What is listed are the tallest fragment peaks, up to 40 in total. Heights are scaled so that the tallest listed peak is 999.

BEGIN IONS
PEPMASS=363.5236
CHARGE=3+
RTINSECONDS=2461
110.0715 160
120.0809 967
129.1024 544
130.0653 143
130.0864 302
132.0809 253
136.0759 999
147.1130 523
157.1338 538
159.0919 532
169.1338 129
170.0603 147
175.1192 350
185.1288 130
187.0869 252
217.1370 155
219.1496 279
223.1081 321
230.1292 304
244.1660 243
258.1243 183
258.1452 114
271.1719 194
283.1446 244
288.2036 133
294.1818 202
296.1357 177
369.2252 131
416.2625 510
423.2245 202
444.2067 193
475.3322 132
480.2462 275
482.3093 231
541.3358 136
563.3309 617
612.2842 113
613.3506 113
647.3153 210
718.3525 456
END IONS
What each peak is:
147.1130  y_1 +K
423.2245  y_3 +FE
647.3153  y_5 +SH
718.3525  y_6 +A
185.1288  b_2 +LA
129.1024  y_1-H2O
130.0864  y_1-NH3
258.1452  y_2-H2O
444.2067  y_7-NH3++
157.1338  a_2
296.1357  int. ASH
110.0715  imm(H)
120.0809  imm(F)
159.0919  imm(W)
Best hit: LAWASHFEK - firm, 99%
Monoisotopic mass: 1087.5451 Da

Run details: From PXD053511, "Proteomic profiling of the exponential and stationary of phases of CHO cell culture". Sample origin: Cricetulus griseus. Experimental condition: strain: CHO-K1GS (non-antibody producing); material: cell pellet; medium: CD FortiCHO with 4 mM L-glutamine; treatment: cycloheximide before harvest; dose: 100 µg/ml for 5 min; time: 96 h (exponential phase). The sample was digested using trypsin. Run on Orbitrap Eclipse, fragmented with HCD.